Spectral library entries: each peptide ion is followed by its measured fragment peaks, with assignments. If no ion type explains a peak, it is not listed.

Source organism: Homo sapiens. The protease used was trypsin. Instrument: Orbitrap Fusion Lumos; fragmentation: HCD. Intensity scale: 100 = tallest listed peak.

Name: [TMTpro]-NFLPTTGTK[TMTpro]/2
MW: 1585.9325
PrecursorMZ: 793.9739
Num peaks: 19
305.214 17 whole tag
419.258 23 b1
451.321 22 y1
538.332 17 a2
552.369 7 y2
566.327 52 b2
609.390 15 y3
651.416 15 a3
679.411 67 b3
710.438 13 y4
784.969 6 p-H2O^2+
785.462 9 p-NH3^2+
811.484 7 y5
877.513 4 b5
890.528 9 y6-H2O
908.538 100 y6
978.557 5 b6
1021.622 13 y7
1168.690 8 y8
Match confidence: 0.99